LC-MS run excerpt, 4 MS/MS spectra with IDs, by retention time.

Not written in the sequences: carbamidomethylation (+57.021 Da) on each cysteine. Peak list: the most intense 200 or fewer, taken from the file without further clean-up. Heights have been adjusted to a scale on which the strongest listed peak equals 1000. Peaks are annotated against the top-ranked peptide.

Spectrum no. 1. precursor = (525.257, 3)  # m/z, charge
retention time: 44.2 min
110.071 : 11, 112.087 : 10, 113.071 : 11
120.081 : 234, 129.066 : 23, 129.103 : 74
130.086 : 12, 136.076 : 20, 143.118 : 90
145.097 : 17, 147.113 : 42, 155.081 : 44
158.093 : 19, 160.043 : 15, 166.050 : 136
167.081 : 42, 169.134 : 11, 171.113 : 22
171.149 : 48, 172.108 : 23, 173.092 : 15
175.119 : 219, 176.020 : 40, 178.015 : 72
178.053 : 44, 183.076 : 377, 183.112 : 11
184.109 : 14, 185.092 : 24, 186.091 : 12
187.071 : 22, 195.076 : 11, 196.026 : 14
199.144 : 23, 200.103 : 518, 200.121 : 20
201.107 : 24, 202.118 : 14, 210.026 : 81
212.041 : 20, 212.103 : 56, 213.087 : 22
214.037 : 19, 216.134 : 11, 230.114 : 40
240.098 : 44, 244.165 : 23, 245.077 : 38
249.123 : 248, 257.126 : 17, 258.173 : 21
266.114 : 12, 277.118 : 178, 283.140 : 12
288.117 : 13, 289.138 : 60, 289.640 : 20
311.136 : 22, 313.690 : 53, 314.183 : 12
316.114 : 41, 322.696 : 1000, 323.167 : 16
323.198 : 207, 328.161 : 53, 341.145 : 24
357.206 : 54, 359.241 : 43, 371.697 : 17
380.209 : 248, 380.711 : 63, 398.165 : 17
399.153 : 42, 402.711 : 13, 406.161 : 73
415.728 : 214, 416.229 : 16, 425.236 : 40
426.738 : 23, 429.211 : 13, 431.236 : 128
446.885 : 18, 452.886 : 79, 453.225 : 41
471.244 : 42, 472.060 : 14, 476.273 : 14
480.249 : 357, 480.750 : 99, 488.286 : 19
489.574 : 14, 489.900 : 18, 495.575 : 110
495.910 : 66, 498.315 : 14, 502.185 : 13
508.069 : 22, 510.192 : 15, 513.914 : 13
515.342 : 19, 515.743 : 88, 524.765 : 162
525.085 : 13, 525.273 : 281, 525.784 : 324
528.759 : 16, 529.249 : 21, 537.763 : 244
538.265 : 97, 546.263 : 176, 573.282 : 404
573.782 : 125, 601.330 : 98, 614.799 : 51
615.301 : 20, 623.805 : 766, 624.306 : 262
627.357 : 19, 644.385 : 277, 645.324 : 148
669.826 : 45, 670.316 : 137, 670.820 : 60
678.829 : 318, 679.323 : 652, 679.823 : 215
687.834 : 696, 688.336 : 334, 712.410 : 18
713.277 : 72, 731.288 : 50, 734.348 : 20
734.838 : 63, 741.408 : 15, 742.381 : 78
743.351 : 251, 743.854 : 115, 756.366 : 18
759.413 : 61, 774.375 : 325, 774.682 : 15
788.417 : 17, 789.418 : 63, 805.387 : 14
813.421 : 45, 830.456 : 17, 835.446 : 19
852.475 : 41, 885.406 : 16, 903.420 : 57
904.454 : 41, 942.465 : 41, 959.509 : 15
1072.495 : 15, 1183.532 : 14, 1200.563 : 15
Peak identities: {"112.087": "Imm-R-NH3", "158.093": "y1-NH3+", "172.108": "a2+", "175.119": "y1+", "183.076": "b2-NH3+", "200.103": "b2+", "201.107": "b2+ isotope", "212.103": "internal AGT-H2O", "230.114": "internal AGT", "311.136": "b4-NH3+", "328.161": "b4+", "429.211": "b5+", "528.759": "y9-H2O++", "529.249": "y9-NH3++", "537.763": "y9++", "538.265": "y9++ isotope", "573.282": "y10++", "573.782": "y10++ isotope", "614.799": "y11-H2O++", "615.301": "y11-H2O++ isotope", "623.805": "y11++", "624.306": "y11++ isotope", "678.829": "y13-H2O++", "679.323": "y13-NH3++", "679.823": "y13-NH3++ isotope", "687.834": "y13++", "688.336": "y13++ isotope"}
Candidate: QAAGTALGEDDRDVR
Estimated probability: 0.85
Close rivals: none close
Likely co-fragmented peptide: FEEVDGQAR/2 at m/z 525.75, with b2+ 277.118, b3+ 406.161, y4+ 431.236, y5+ 546.263, y7+ 774.375, y8+ 903.420

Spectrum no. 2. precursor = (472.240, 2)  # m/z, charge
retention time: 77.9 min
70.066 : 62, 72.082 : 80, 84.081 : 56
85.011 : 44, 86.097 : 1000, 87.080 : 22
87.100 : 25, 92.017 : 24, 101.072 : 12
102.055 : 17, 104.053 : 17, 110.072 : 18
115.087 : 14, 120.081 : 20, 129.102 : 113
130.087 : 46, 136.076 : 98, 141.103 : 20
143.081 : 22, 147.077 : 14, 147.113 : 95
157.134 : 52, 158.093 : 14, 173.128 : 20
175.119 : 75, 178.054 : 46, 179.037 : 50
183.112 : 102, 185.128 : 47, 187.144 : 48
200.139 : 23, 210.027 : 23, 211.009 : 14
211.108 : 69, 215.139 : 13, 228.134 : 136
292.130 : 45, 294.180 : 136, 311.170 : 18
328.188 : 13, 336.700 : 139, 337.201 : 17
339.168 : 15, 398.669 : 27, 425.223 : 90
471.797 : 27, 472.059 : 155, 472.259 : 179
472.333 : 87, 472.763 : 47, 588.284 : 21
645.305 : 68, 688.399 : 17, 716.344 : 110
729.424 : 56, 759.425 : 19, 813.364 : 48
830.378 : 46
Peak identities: {"84.081": "Imm-K-NH3", "86.097": "Imm-L/I", "87.100": "Imm-L/I isotope", "104.053": "Imm-M", "120.081": "Imm-F", "129.102": "y1-H2O+", "130.087": "y1-NH3+", "136.076": "Imm-Y", "147.113": "y1+", "200.139": "a2+", "211.108": "b2-NH3+", "228.134": "b2+", "292.130": "internal AGY", "294.180": "y2+", "339.168": "b4-NH3+", "425.223": "y3+", "588.284": "y4+", "645.305": "y5+", "716.344": "y6+", "813.364": "y7-NH3+", "830.378": "y7+"}
Candidate: LNAGYMFK
Estimated probability: 0.99
Close rivals: none close

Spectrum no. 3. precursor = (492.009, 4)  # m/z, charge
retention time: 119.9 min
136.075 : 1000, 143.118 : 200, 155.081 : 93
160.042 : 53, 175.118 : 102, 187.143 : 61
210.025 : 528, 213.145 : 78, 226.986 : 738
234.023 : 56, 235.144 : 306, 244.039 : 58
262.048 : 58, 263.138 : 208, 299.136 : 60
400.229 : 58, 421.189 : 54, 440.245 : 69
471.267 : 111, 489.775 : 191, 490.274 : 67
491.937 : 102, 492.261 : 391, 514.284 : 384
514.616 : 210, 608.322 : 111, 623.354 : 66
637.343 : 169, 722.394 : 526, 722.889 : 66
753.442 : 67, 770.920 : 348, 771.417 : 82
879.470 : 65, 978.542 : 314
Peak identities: {"175.118": "y1+", "400.229": "y3+", "440.245": "y8++", "471.267": "y4+", "608.322": "y5+", "623.354": "y12-H2O++", "879.470": "y8+"}
Candidate: LAEDCLGTLLSAIHAPQR
Estimated probability: 0.90
Close rivals: none close

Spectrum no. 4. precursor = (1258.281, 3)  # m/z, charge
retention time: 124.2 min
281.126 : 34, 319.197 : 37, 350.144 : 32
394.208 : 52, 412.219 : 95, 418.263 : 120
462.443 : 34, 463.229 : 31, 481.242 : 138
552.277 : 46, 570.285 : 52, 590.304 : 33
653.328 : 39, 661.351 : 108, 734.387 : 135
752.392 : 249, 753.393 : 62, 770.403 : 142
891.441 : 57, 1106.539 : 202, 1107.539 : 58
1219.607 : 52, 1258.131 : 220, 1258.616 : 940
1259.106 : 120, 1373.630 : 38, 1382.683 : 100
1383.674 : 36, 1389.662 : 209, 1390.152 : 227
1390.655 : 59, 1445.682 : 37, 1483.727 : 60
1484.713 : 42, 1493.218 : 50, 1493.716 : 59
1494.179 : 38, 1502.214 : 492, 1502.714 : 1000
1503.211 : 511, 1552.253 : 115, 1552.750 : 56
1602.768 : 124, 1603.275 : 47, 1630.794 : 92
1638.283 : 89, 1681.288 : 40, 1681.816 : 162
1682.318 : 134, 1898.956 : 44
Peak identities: {"281.126": "b4-H2O+", "319.197": "y3+", "394.208": "b5-H2O+", "412.219": "b5+", "418.263": "y4+", "481.242": "b6-H2O+", "552.277": "b7-H2O+", "570.285": "b7+", "653.328": "b8-H2O+", "661.351": "y7+", "752.392": "b9-H2O+", "753.393": "b9-H2O+ isotope", "770.403": "b9+", "891.441": "y9+", "1106.539": "y11+", "1107.539": "y11+ isotope", "1219.607": "y12+", "1382.683": "y13+", "1389.662": "y24++", "1390.152": "y24++ isotope", "1390.655": "y24++ 2nd isotope", "1483.727": "y14+", "1493.218": "y26-H2O++", "1493.716": "y26-H2O++ isotope", "1502.214": "y26++", "1502.714": "y26++ isotope", "1503.211": "y26++ 2nd isotope", "1630.794": "y15+"}
Candidate: GPGSLSATVPQPVTYEWEKDFTYLSQTEAGDVTAK
Estimated probability: 0.90
Close rivals: none close

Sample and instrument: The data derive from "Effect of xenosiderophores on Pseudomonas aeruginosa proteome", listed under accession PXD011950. The sample under study is from Pseudomonas aeruginosa PAO1. Sample details: strain: PAO1; material: cell lysate; medium: iron-starvation medium. The protein sample was treated with trypsin for digestion. For these measurements the instrument was Q Exactive.